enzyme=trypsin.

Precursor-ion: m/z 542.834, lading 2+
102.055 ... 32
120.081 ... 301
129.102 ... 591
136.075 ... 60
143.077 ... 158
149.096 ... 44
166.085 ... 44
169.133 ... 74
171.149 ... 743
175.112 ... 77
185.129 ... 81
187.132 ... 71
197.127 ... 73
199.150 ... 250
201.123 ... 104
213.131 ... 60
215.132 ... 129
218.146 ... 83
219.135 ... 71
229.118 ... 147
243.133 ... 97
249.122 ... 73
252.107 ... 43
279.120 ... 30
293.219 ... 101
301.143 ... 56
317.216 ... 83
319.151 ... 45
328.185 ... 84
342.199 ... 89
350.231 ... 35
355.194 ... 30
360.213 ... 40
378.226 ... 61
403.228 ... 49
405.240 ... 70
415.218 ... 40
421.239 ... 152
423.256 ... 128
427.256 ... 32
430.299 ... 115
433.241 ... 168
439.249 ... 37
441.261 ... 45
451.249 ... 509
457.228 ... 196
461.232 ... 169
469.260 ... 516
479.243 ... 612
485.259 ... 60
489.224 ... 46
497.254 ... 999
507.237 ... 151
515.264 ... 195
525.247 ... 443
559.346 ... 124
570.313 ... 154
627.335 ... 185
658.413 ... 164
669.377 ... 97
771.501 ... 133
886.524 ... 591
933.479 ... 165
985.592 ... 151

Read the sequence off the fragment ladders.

Since the precursor at m/z 542.834 has charge 2+, its neutral mass is 1083.653 Da.

From a start of water plus a proton (19.018), the y ions read from the C-terminal end:
y2 218.146: +199.128 = perhaps A + K (order unknown)
y3 317.216: +99.070 = V
y4 430.299: +113.083 = L/I
y5 559.346: +129.047 = E
y6 658.413: +99.067 = V
y7 771.501: +113.088 = L/I
y8 886.524: +115.023 = D
y9 985.592: +99.068 = V
Final y -> MH+: 99.07 = V

So far the sequence reads VVDLVELV[gap 199.128], with masses in place of the unread parts. Mass does not tell L from I, so L stands for either.

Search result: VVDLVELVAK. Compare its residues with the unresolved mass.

AK weighs 199.132, for the gap of 199.128.
Peptide mass: 1083.654 Da (calculated).

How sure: confident
Annotated peaks: 218.146 (y2); 317.216 (y3); 430.299 (y4); 559.346 (y5); 658.413 (y6); 771.501 (y7); 886.524 (y8); 985.592 (y9); 427.256 (b4); 129.102 (y1-H2O); 201.123 (y2-NH3); 171.149 (a2); 328.185 (internal-VDL); 457.228 (internal-DLVE); 102.055 (Imm-E)